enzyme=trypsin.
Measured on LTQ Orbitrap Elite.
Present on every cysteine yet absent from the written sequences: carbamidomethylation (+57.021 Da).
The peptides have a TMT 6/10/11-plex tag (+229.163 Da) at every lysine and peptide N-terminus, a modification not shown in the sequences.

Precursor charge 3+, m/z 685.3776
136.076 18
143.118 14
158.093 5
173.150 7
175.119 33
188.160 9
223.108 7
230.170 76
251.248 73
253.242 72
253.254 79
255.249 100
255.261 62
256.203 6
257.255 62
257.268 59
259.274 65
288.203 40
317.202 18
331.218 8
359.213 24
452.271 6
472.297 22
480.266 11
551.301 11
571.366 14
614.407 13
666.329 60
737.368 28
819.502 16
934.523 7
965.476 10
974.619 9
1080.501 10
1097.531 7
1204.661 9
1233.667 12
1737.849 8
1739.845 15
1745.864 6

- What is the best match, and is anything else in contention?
  SYADAIN[Deamidated]DKLSELR
Estimated confidence: 98%

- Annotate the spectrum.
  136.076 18 immonium Y
143.118 14 ?
158.093 5 y1-17
173.150 7 ?
175.119 33 y1
188.160 9 ?
223.108 7 ?
230.170 76 whole tag
251.248 73 ?
253.242 72 ?
253.254 79 ?
255.249 100 ?
255.261 62 ?
256.203 6 ?
257.255 62 ?
257.268 59 ?
259.274 65 ?
288.203 40 y2
317.202 18 b1
331.218 8 ?
359.213 24 ?
452.271 6 a2
472.297 22 ?
480.266 11 b2
551.301 11 b3
571.366 14 ?
614.407 13 ?
666.329 60 b4
737.368 28 b5
819.502 16 ?
934.523 7 ?
965.476 10 b7
974.619 9 y6
1080.501 10 b8
1097.531 7 ?
1204.661 9 y8
1233.667 12 ?
1737.849 8 ?
1739.845 15 ?
1745.864 6 ?

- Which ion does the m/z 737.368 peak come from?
  The peak at m/z 737.368 belongs to b5, i.e. the first 5 residues (SYADA), charge 1+.

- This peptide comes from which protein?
  VWFD domain-containing protein (MGAL_10B092382A, A0A8B6HNF8), residues 2320 to 2333; the same sequence is also encoded elsewhere (other genes: 1).

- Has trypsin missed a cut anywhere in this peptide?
  The enzyme failed to cut after K9, giving a count of 1.